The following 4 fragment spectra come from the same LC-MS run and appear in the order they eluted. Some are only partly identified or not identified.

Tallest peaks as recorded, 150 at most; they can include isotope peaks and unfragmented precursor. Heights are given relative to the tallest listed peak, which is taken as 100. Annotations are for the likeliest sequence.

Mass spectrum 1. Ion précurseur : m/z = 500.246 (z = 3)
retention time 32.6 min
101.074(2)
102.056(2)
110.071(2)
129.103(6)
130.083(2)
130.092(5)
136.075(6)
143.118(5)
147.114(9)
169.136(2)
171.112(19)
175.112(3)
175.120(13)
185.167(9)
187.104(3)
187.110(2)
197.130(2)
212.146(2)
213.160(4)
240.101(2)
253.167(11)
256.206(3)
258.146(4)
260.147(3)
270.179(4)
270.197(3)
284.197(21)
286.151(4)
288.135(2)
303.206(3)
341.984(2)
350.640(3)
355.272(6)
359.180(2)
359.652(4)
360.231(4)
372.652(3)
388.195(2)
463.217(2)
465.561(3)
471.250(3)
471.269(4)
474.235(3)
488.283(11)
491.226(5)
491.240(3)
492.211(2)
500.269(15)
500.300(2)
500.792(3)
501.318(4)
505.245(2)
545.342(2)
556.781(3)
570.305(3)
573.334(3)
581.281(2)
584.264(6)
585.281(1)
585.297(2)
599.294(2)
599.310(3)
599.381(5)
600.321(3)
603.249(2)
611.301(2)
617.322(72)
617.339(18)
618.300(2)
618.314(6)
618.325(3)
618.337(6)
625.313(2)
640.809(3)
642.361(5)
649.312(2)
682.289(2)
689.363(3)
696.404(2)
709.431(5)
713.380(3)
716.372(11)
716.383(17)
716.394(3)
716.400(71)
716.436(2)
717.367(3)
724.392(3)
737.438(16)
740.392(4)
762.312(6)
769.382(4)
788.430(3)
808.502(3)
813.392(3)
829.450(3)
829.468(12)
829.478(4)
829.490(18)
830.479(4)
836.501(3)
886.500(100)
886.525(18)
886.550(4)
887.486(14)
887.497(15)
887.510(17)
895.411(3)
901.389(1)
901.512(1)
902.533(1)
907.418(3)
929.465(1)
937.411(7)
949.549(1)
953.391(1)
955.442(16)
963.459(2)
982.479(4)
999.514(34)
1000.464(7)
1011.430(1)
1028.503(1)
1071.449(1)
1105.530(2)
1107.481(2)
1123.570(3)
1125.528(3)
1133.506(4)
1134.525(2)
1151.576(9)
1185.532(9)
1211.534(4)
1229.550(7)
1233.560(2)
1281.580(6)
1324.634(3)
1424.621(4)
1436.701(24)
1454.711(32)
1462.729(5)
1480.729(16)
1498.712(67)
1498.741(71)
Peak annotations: -
Rank 1: not identified

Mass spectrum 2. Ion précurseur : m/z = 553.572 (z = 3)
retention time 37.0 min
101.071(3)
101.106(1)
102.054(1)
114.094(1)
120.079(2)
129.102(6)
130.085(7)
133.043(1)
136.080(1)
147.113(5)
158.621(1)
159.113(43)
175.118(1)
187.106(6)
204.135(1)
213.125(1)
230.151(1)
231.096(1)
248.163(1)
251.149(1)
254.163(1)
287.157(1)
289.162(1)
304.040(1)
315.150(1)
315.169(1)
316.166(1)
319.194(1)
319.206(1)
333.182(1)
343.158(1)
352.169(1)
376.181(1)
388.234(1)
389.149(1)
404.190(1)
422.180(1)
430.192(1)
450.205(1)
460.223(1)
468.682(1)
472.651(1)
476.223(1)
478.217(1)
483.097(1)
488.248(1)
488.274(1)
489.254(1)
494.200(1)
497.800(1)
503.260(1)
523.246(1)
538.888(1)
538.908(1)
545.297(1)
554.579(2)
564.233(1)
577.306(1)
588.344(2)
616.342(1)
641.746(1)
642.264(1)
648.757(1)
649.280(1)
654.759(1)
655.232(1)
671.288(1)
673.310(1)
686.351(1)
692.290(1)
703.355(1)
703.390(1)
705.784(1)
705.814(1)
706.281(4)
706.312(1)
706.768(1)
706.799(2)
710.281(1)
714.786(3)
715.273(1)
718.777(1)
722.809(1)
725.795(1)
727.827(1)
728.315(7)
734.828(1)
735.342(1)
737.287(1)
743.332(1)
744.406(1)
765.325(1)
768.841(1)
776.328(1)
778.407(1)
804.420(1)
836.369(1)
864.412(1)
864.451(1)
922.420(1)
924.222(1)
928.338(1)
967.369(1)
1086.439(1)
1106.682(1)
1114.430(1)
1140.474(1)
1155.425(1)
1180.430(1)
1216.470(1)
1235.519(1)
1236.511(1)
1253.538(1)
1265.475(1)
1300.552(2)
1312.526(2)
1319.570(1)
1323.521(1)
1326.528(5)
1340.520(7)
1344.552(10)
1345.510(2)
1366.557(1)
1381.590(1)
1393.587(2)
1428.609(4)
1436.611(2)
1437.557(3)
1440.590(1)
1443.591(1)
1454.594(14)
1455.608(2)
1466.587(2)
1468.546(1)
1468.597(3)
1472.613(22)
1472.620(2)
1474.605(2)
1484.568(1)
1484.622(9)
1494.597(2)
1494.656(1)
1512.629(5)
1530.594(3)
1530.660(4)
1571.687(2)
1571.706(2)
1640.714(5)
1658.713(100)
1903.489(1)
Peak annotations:
101.07: imm(Q)
101.11: imm(K)
129.10: y1-H2O
130.09: y1-NH3
133.04: imm(C(cam))
147.11: y1
159.11: a2
187.11: b2
230.15: y2-H2O
248.16: y2
315.17: b3
319.19: y3
1140.47: y10-H2O
1312.53: a11
1323.52: b11-NH3
1326.53: y11-H2O
1340.52: b11
1344.55: y11
1454.59: y12-H2O
1455.61: y12-H2O M+1
1472.61: y12
1484.62: a13
1494.60: b13-H2O
1512.63: b13
1571.69: y13
1658.71: precursor
Rank 1: SVQWC[+57.0215]TVSQPEATK + a calcium ion in place of two protons (+37.947 Da) (site open)
Reliability: 35%
Lower-ranked matches: n/a

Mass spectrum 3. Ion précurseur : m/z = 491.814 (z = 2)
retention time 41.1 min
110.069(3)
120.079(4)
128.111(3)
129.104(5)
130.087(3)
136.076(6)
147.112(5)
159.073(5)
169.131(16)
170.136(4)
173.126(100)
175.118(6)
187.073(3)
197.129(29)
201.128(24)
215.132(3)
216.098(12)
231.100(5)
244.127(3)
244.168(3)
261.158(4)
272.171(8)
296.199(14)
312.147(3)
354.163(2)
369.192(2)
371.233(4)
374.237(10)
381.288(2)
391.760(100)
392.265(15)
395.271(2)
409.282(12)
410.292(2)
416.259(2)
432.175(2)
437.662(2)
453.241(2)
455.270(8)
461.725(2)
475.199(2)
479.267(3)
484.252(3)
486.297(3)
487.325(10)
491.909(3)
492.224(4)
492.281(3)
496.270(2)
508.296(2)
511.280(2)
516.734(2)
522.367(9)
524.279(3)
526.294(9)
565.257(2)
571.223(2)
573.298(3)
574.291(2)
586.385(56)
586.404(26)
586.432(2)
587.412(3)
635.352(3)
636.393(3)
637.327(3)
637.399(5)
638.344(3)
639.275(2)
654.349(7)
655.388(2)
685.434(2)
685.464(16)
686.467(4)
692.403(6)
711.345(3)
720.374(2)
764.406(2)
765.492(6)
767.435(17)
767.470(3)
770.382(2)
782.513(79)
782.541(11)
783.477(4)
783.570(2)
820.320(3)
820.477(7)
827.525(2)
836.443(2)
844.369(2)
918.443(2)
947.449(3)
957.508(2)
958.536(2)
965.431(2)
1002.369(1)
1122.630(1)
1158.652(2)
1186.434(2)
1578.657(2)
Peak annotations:
129.10: y1-H2O
130.09: y1-NH3
147.11: y1
173.13: a2
197.13: int. VP
244.13: y2-NH3
244.17: y4++
261.16: y2
296.20: int. VPV
374.24: y3
391.76: y7++
392.27: y7++ M+1
409.28: int. PVVL
487.33: y4
522.37: int. PVVLL
586.39: y5
685.46: y6
686.47: y6 M+1
765.49: y7-NH3
782.51: y7
Rank 1: TVPVVLLNK
Reliability: 99%
Lower-ranked matches: n/a

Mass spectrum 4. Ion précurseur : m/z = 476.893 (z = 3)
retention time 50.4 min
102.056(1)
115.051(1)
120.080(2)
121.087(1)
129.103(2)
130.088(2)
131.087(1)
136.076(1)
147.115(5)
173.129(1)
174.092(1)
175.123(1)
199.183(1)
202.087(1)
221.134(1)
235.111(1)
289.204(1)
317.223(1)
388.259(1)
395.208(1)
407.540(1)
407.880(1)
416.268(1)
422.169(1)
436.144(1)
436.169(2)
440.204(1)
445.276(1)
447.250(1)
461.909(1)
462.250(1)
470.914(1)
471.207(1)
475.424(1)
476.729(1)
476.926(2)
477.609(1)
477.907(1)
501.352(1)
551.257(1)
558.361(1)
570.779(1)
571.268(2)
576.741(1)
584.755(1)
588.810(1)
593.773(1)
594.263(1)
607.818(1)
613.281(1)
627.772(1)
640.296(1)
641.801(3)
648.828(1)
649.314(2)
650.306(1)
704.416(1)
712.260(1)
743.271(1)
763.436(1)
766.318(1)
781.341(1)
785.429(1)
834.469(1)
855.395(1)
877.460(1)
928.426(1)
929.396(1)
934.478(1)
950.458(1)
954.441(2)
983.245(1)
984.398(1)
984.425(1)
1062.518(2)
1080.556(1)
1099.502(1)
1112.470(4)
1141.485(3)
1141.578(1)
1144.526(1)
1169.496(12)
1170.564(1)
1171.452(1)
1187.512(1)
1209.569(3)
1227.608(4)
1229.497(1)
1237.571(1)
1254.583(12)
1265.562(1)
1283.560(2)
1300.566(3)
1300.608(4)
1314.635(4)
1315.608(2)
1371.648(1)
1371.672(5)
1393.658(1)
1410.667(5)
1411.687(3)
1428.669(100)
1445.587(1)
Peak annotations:
115.05: b2
120.08: imm(F)
129.10: y1-H2O
130.09: y1-NH3
147.12: y1
317.22: y3
445.28: y4
558.36: y5
648.83: y11-H2O++
649.31: y11-NH3++
934.48: y8-H2O
984.43: b9
1062.52: y9-H2O
1080.56: y9
1112.47: b10
1169.50: b11
1227.61: y10
1265.56: b12-NH3
1314.64: y11
1371.65: y12
Rank 1: GGSFQLNELQGLK + a calcium ion in place of two protons (+37.947 Da) (site open)
Reliability: 90%
Lower-ranked matches: n/a

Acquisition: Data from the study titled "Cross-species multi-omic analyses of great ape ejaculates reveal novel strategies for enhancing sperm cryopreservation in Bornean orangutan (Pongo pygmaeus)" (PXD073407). Species listed for the study: Pan troglodytes and Pongo pygmaeus. Sample conditions: material: seminal plasma. Protease: trypsin. Measured on Orbitrap Fusion.